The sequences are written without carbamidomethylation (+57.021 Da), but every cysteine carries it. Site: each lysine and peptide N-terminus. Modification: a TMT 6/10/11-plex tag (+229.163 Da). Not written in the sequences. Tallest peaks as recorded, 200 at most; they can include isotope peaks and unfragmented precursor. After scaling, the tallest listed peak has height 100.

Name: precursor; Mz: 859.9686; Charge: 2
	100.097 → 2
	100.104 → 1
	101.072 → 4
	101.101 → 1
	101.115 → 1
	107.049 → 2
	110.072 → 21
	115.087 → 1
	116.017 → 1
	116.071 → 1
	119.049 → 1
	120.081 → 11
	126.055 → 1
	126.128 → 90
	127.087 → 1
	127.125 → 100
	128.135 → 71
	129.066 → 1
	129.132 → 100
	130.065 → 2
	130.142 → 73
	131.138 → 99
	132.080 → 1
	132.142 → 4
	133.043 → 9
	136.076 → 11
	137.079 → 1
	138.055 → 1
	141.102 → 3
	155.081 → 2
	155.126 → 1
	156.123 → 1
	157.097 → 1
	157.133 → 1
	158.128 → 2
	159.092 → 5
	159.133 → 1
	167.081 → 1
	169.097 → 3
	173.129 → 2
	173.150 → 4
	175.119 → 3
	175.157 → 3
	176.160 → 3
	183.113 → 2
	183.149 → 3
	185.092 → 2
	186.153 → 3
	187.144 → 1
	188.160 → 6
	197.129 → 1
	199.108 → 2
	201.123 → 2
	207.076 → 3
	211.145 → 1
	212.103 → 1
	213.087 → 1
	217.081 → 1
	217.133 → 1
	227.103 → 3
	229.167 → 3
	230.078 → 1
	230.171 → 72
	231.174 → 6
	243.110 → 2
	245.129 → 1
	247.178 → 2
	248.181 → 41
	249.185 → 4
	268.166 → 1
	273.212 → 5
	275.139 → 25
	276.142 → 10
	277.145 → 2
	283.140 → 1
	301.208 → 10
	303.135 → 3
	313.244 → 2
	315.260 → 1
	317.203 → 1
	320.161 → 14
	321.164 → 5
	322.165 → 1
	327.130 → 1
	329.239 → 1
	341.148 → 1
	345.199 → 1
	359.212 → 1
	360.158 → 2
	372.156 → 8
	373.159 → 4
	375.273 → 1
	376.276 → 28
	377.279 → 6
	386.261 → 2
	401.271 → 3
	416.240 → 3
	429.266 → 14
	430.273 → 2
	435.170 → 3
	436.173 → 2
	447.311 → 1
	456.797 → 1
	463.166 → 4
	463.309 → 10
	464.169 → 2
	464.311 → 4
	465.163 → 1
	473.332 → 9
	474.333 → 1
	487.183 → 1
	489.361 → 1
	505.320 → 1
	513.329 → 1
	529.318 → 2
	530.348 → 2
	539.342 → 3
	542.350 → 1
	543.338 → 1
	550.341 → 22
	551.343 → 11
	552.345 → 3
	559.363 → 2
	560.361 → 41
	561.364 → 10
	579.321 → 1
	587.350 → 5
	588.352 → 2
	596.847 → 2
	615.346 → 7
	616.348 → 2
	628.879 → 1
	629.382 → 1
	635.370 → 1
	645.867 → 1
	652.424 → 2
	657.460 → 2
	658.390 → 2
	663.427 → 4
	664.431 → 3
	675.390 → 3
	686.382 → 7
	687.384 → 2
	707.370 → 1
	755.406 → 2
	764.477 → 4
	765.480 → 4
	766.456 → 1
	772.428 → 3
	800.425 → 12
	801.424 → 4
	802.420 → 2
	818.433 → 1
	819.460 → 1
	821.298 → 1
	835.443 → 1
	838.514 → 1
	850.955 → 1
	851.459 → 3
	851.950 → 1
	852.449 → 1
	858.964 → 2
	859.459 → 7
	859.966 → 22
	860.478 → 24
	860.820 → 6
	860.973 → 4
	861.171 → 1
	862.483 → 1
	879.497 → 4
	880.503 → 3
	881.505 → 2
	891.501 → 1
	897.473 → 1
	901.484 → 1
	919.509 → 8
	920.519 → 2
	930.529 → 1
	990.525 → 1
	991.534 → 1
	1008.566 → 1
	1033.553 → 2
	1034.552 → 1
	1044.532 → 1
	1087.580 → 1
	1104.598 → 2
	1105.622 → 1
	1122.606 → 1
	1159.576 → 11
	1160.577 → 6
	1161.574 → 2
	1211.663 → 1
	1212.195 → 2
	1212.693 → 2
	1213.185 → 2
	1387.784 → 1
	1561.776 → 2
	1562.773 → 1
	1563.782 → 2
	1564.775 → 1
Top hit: AQWANPFDPSK (99%)
Modifications: only the fixed ones | Molecular formula: C74[13C]8H121N17[15N]2O21 | Calculated mass: 1717.9194 Da | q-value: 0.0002 | From protein: Thyroxine-binding globulin (SERPINA7, Q9TT36) | Position in protein: 206-216 | Species: Bos taurus | Measured neutral mass: 1717.923 Da | Residues the ladder does not order: none
Peak assignments:
* 376.276 = y1
* 463.309 = y2
* 560.361 = y3
* 675.390 = y4
* 919.509 = y6
* 1033.553 = y7
* 1104.598 = y8
* 301.208 = b1
* 429.266 = b2
* 615.346 = b3
* 686.382 = b4
* 800.425 = b5
* 897.473 = b6
* 1159.576 = b8
* 542.350 = y3-H2O
* 543.338 = y3-NH3
* 273.212 = a1
* 401.271 = a2
* 587.350 = a3
* 658.390 = a4
* 772.428 = a5
* 850.955 = prec-H2O++
* 851.459 = prec-NH3++
* 859.966 = prec++
* 283.140 = int. ANP
* 360.158 = int. PFD
* 101.072 = Imm-Q
* 120.081 = Imm-F
* 159.092 = Imm-W
* 230.171 = intact tag
* 126.128 = reporter ion
* 127.125 = reporter ion
* 128.135 = reporter ion
* 129.132 = reporter ion
* 130.142 = reporter ion
* 131.138 = reporter ion
* 132.142 = reporter ion iso1
* 231.174 = intact tag iso1
* 377.279 = y1 iso1
* 430.273 = b2 iso1
* 464.311 = y2 iso1
* 561.364 = y3 iso1
* 588.352 = a3 iso1
* 616.348 = b3 iso1
* 687.384 = b4 iso1
* 801.424 = b5 iso1
* 802.420 = b5 iso2
* 920.519 = y6 iso1
* 1034.552 = y7 iso1
* 1160.577 = b8 iso1
* 1161.574 = b8 iso2

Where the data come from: Sample from Bos taurus. Sample conditions: material: serum. Proteolysis: trypsin. The spectra were recorded on Q Exactive.